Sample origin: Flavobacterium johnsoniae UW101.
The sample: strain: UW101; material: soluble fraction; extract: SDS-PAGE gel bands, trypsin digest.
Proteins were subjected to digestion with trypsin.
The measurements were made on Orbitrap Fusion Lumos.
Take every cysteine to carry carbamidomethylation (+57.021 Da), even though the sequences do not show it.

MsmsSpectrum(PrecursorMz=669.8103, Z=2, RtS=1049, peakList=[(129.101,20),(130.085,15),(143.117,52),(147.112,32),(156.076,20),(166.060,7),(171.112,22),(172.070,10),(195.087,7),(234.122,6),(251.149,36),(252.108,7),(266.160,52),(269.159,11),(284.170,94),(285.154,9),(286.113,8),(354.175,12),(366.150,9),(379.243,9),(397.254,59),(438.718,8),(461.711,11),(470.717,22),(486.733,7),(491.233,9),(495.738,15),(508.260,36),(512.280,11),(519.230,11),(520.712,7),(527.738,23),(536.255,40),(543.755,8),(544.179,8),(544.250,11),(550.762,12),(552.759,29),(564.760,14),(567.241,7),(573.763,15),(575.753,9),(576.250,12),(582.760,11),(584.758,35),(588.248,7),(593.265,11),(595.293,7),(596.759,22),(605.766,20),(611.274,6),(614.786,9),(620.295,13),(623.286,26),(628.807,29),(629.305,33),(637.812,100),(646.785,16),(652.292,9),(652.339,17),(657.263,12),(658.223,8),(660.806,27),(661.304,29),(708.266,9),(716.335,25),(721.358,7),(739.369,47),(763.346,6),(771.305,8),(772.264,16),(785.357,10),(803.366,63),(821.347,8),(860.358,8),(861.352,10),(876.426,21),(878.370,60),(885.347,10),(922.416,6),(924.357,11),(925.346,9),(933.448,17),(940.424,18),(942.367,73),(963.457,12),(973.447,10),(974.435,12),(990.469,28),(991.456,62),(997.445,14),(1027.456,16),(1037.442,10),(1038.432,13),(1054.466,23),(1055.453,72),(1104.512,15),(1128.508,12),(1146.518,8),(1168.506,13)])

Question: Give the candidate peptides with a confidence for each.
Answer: {"GLNGGHSGM[+15.9949]DIHK": "99%"}

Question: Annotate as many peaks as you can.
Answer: 637.812: precursor-CH4SO++, 284.170: y2+, 942.367: b10+, 1055.453: b11+, 803.366: y7+, 991.456: b11-CH4SO+, 878.370: b10-CH4SO+, 397.254: y3+, 143.117: a2+, 266.160: y2-H2O+, 739.369: y7-CH4SO+, 536.255: b6+, 508.260: a6+, 251.149: int(IH), 584.758: y11++, 147.112: y1+, 661.304: precursor-NH3++, 552.759: y11-CH4SO++, 990.469: y10-CH4SO+, 660.806: precursor-H2O++, 623.286: b7+, 716.335: y6+, 1054.466: y10+, 527.738: y10++, 171.112: b2+, 470.717: y8++, 596.759: b12++, 876.426: y8-CH4SO+, 129.101: y1-H2O+, 940.424: y8+, 652.339: y6-CH4SO+, 933.448: y9-CH4SO+, 1027.456: a11+, 1104.512: y11-CH4SO+, 130.085: y1-NH3+, 495.738: y10-CH4SO++, 997.445: y9+, 1038.432: b11-NH3+, 1168.506: y11+, 1128.508: b12-CH4SO+, 576.250: y11-NH3++, 924.357: b10-H2O+, 461.711: y8-H2O++, 512.280: y4+, 519.230: b6-NH3+, 1037.442: b11-H2O+, 172.070: int(NG), 785.357: y7-H2O+, 575.753: y11-H2O++, 366.150: int(NGGH), 285.154: b3+, 925.346: b10-NH3+, 379.243: y3-H2O+, 438.718: y8-CH4SO++, 595.293: a7+, 588.248: b12-NH3++, 195.087: int(GH), 252.108: int(GGH), 763.346: b9-CH4SO+, 922.416: y8-H2O+

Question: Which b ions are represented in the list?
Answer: b2, b3, b6, b7, b10, b11 and b12.

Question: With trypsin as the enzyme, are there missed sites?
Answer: No.

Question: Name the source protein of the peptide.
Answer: Cytosol non-specific dipeptidase (Fjoh_2400, A5FH86), residues 211 to 223.

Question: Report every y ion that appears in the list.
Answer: y1, y2, y3, y4, y6, y7, y8, y9, y10 and y11.